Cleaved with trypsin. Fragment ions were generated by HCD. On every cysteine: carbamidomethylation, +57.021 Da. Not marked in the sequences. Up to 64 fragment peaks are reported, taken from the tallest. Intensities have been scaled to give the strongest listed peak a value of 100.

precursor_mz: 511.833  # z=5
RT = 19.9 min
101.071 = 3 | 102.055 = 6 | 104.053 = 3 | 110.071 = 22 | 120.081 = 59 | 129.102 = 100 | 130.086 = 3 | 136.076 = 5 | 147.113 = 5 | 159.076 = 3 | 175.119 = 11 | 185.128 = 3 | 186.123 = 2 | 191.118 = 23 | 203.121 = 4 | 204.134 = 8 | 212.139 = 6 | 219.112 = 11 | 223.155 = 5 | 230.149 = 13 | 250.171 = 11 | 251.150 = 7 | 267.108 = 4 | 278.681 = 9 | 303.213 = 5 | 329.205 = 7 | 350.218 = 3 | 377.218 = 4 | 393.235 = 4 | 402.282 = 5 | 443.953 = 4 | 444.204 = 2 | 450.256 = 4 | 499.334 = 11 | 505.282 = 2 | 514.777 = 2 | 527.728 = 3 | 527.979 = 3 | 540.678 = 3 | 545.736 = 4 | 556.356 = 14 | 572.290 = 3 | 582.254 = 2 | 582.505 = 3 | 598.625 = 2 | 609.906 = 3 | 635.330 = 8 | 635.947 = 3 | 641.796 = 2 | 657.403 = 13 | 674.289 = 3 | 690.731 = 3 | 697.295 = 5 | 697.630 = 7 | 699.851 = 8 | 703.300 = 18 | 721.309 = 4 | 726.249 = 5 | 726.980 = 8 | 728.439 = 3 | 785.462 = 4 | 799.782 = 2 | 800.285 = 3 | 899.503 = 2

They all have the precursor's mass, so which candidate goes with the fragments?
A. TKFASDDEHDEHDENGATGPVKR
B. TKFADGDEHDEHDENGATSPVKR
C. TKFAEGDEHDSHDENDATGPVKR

A (TKFASDDEHDEHDENGATGPVKR). Number of matched b and y ions: 24 for A, 9 for B and 16 for C.

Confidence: 0.99
Ions assigned: 102.055 -> imm(E), 110.071 -> imm(H), 120.081 -> imm(F), 159.076 -> internal AS, 175.119 -> y1, 186.123 -> y5^3, 191.118 -> internal FA-28, 212.139 -> b2-18, 219.112 -> internal FA, 230.149 -> b2, 250.171 -> y4^2, 267.108 -> internal EH, 278.681 -> y5^2, 303.213 -> y2, 329.205 -> y6^2, 377.218 -> b3, 393.235 -> y8^2, 402.282 -> y3, 450.256 -> y9^2, 499.334 -> y4, 514.777 -> y10^2, 556.356 -> y5, 572.290 -> y11^2, 609.906 -> b16^3, 635.947 -> y17^3, 657.403 -> y6, 674.289 -> y18^3, 703.300 -> y19^3, 726.980 -> y20^3, 728.439 -> y7, 785.462 -> y8, 899.503 -> y9